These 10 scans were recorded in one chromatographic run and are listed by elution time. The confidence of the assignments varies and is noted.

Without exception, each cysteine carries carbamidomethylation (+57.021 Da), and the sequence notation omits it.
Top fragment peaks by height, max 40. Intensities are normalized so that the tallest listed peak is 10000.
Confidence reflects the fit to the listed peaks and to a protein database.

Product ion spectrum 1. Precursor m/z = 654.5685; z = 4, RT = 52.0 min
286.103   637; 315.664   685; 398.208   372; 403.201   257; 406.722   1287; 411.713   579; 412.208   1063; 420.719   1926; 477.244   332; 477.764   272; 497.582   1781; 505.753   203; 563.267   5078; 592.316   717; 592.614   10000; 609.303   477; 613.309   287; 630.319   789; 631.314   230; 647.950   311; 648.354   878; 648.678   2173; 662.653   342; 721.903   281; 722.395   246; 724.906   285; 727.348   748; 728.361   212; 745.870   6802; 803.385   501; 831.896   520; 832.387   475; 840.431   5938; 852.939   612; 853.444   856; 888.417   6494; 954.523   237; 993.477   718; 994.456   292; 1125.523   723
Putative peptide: NGPRGTSGLP(ox)GDPGPRGPP(ox)GEP(ox)GVEGR (0.30); alternatively NGPRGTSGLP(ox)GDP(ox)GPRGPPGEP(ox)GVEGR (0.10); alternatively anything else (0.60)
The fragments leave the site open.
Annotated peaks (best match):
630.32  y6
315.66  y6++
745.87  y15++
497.58  y15+++
803.39  y16++
831.90  y17++
888.42  y18++
592.61  y18+++
727.35  b8
840.43  b9
420.72  b9++
477.24  b10++
505.75  b11++
1125.52  b12
563.27  b12++
993.48  b21++
662.65  b21+++
411.71  b9-H2O++
412.21  b9-NH3++
286.10  P(ox)GD internal

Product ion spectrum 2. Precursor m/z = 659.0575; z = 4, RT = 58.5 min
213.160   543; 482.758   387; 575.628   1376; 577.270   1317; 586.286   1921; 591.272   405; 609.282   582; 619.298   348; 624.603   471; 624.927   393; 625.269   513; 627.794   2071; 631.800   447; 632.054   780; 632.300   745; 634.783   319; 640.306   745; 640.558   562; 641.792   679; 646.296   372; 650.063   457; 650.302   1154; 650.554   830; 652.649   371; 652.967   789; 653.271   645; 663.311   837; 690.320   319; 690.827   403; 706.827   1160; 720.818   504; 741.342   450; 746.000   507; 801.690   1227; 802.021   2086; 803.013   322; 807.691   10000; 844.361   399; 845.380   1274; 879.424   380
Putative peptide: VLGQLHGGPSS(fo)CSATGTNRSDQYGR (0.25); alternatively VLGQLHGGPSSCS(fo)ATGTNRSDQYGR (0.10); alternatively anything else (0.65)
The fragments leave the site open.
Annotated peaks (best match):
577.27  y10++
627.79  y11++
663.31  y12++
706.83  y13++
844.36  y15++
624.60  y17+++
746.00  y21+++
807.69  y23+++
845.38  y24+++
213.16  b2
690.32  b14++
646.30  b13-NH3++
690.83  b14++ 13C

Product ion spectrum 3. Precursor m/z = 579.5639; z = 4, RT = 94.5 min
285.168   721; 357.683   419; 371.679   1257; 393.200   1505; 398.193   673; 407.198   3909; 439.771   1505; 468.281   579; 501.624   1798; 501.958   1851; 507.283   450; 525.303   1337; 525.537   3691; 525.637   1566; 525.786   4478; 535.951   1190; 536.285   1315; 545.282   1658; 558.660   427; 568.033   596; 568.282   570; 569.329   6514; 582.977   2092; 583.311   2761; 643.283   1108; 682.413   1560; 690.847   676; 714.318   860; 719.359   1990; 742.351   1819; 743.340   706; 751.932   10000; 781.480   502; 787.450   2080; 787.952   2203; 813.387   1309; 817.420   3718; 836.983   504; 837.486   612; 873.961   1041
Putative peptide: GHDSVFVAPVKN(deam)QGPVIPEPVK (0.70); alternatively GHDSVFVAPVKNQ(deam)GPVIPEPVK (0.15); alternatively anything else (0.15)
The fragments leave the site open.
Annotated peaks (best match):
569.33  y5
285.17  y5++
682.41  y6
781.48  y7
439.77  y8++
468.28  y9++
751.93  y14++
501.62  y14+++
787.45  y15++
525.30  y15+++
836.98  y16++
643.28  b6
742.35  b7
371.68  b7++
813.39  b8
407.20  b8++
690.85  b13++
719.36  b14++
817.42  b16++
545.28  b16+++
873.96  b17++
582.98  b17+++
398.19  b8-H2O++
501.96  y14+++ 13C
525.64  y15+++ 13C
583.31  b17+++ 13C
787.95  y15++ 13C
837.49  y16++ 13C

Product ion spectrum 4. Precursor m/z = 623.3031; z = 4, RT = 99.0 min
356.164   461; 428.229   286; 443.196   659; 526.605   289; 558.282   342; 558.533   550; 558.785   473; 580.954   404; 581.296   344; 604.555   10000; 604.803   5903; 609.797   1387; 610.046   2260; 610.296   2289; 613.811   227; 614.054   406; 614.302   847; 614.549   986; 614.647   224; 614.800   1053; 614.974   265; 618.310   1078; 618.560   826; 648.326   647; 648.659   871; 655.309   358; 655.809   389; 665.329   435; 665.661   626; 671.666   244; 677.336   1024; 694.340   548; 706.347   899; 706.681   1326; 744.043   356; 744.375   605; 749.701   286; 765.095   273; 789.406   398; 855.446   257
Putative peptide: EMLSSTTYPVVVKMGHAHSGMGK(carb) (0.25); alternatively EMLSSTTYPVVVK(carb)MGHAHSGMGK (0.10); alternatively anything else (0.65)
The fragments leave the site open.
Annotated peaks (best match):
789.41  y15++
526.61  y15+++
580.95  y16+++
614.65  y17+++
648.33  y18+++
677.34  y19+++
706.35  y20+++
744.04  y21+++
558.28  y21++++
356.16  b3-H2O
443.20  b4-H2O
558.53  y21++++ 13C
558.79  y21++++ 13C2
648.66  y18+++ 13C
706.68  y20+++ 13C
744.38  y21+++ 13C

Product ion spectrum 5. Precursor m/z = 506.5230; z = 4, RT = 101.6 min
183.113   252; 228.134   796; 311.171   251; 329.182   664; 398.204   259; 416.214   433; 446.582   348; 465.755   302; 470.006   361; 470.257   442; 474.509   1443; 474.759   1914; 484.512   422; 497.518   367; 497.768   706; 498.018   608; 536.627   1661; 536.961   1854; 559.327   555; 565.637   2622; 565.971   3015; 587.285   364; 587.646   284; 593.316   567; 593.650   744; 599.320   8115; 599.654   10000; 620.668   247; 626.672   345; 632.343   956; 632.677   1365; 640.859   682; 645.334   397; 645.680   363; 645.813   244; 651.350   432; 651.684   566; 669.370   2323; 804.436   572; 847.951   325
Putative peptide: AGVTSGNVGYLAHAIHQVTK (0.90)
Annotated peaks:
559.33  y10++
640.86  y11++
669.37  y12++
446.58  y12+++
804.44  y15++
536.63  y15+++
847.95  y16++
565.64  y16+++
599.32  y17+++
632.34  y18+++
474.51  y18++++
651.35  y19+++
228.13  b3
329.18  b4
416.21  b5
311.17  b4-H2O
398.20  b5-H2O
474.76  y18++++ 13C
536.96  y15+++ 13C
565.97  y16+++ 13C
599.65  y17+++ 13C
632.68  y18+++ 13C
651.68  y19+++ 13C

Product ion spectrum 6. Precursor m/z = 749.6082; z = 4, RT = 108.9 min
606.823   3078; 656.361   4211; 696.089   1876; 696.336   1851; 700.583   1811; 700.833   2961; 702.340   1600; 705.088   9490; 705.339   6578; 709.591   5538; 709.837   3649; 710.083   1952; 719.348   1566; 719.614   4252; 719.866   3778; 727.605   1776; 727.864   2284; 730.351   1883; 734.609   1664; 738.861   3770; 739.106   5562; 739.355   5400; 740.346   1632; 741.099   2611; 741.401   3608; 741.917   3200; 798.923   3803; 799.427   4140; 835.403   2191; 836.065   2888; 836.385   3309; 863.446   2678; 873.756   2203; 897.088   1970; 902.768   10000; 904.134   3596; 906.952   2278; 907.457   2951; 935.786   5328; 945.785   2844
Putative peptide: (carb)-FVSDERYNESEDGLVSHVDGSVISRR (0.25); alternatively anything else (0.75)
Annotated peaks:
606.82  y11++
656.36  y12++
741.40  y14++
798.92  y15++
863.45  y16++
906.95  y17++
835.40  y22+++
873.76  y23+++
902.77  y24+++
935.79  y25+++
799.43  y15++ 13C
907.46  y17++ 13C

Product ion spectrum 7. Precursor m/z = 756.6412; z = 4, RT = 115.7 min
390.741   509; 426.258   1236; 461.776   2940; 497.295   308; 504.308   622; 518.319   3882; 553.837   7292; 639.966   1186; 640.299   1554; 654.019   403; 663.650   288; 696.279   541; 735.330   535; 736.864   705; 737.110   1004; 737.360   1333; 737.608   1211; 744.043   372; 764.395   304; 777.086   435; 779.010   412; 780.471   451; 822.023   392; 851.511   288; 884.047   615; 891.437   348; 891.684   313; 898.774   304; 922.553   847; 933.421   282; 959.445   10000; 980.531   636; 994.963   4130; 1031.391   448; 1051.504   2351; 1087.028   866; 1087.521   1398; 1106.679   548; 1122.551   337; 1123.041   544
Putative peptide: VRPGSVLAAALAPQEATEPVRDVSW(diox)DEK (0.35); alternatively anything else (0.65)
Annotated peaks:
696.28  y5
959.45  y16++
639.97  y16+++
994.96  y17++
663.65  y17+++
1051.50  y18++
1087.03  y19++
1122.55  y20++
780.47  b8
390.74  b8++
851.51  b9
426.26  b9++
922.55  b10
461.78  b10++
518.32  b11++
1106.68  b12
553.84  b12++
640.30  y16+++ 13C
1087.52  y19++ 13C

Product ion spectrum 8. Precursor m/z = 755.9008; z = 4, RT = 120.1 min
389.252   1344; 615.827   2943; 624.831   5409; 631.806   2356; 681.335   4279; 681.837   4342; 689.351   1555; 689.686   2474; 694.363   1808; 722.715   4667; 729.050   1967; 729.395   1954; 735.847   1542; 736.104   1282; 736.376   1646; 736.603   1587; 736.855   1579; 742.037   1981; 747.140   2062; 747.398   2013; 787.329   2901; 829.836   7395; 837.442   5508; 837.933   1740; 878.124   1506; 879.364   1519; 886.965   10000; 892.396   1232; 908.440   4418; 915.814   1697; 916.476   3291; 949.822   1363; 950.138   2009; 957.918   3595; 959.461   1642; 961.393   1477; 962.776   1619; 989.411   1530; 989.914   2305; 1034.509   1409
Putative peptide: no reliable match

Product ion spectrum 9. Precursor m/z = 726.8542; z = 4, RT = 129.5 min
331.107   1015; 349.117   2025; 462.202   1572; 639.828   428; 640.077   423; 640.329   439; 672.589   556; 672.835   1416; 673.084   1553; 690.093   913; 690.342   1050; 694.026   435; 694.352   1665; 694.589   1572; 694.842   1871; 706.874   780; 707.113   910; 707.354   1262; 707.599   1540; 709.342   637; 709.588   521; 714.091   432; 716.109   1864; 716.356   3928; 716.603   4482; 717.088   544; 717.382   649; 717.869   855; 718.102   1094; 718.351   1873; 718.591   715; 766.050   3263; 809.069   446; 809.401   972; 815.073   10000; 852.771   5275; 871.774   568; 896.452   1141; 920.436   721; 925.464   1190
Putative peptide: (carb)-SSMLFDTMQHHLALNRDLTTSSVEK (0.35); alternatively anything else (0.65)
Annotated peaks:
717.38  y13++
694.03  y18+++
766.05  y20+++
815.07  y21+++
852.77  y22+++
639.83  y22++++
896.45  y23+++
672.59  y23++++
925.46  y24+++
349.12  b3
462.20  b4
331.11  b3-H2O
640.08  y22++++ 13C
640.33  y22++++ 13C2
672.84  y23++++ 13C
673.08  y23++++ 13C2

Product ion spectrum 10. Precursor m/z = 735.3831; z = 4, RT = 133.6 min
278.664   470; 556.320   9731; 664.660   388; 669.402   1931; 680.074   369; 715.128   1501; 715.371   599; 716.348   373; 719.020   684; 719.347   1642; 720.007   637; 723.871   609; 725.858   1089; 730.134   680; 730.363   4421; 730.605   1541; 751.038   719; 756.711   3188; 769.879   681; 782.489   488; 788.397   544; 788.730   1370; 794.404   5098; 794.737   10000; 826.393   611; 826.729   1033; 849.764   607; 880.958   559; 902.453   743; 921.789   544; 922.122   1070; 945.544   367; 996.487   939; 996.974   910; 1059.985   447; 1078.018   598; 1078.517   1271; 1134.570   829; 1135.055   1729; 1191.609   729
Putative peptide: GERTPVDDKEPQSVPNIEYLLPNIGR at M+2 (0.55); alternatively anything else (0.45)
Annotated peaks:
556.32  y5
278.66  y5++
669.40  y6
782.49  y7
945.54  y8
769.88  b14++
996.49  b18++
664.66  b18+++
1078.02  b19++
719.02  b19+++
1134.57  b20++
756.71  b20+++
794.40  b21+++
719.35  b19+++ 13C
794.74  b21+++ 13C
1078.52  b19++ 13C

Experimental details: The origin of the sample is Mus musculus. Cross-linking mass spectrometry with the MS-cleavable cross-linker DSSO was used to map protein-protein interactions and complex architecture in synaptosome and microsome fractions from mouse hippocampus and cerebellum. Each preparation was fractionated by strong cation exchange and the later, higher-charged fractions were analysed by LC-MS. Conditions of this sample: run type: fraction series; strain: C57BL/6; material: hippocampus; extract: synaptosome fraction; treatment: DSSO cross-linking; fraction: SCX fraction 17. enzyme=trypsin. MS/MS on LTQ Orbitrap Elite, fragmentation by CID.